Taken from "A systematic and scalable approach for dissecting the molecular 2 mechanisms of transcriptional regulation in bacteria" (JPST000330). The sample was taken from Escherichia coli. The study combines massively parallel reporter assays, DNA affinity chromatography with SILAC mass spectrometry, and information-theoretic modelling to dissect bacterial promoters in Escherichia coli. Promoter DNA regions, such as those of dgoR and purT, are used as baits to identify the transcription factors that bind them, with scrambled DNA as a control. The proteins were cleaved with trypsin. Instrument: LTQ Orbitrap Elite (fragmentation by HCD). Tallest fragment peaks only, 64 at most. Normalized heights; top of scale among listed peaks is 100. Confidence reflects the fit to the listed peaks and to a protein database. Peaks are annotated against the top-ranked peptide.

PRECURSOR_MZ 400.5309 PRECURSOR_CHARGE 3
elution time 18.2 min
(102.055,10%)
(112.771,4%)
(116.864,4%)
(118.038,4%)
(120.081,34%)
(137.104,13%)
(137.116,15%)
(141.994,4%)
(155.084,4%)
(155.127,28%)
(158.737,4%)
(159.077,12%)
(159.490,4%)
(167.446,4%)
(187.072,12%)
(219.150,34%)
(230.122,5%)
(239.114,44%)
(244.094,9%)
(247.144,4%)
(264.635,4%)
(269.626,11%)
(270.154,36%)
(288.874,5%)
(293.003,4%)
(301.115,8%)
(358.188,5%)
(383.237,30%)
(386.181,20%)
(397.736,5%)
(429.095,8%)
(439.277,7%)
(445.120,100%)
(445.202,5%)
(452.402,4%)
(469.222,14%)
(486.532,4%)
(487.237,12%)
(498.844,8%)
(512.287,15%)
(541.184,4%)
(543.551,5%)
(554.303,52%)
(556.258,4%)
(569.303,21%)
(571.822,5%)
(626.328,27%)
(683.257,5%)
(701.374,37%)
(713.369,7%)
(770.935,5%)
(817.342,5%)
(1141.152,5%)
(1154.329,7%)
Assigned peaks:
imm E	102.055
imm F	120.081
y1-H2O+	137.116
y1+	155.127
int(GE-CO)	159.077
int(GE)	187.072
b2+	239.114
int(GGE)	244.094
y2+	270.154
a3+	358.188
y3+	383.237
b3+	386.181
b4-H2O+	469.222
b4+	487.237
y4+	512.287
b5-H2O+	556.258
y5+	569.303
y6+	626.328
y7+	713.369
b8+	817.342
Peptide candidates:
- THFTSGGELDK(+8) (confidence 99%)
Elemental formula: C45[13C]6H78N12[15N]2O19 | Calculated mass: 1198.5710 Da | Error: -0.1 ppm | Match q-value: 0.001 | Source protein: Thiosulfate-binding protein (cysP, P16700)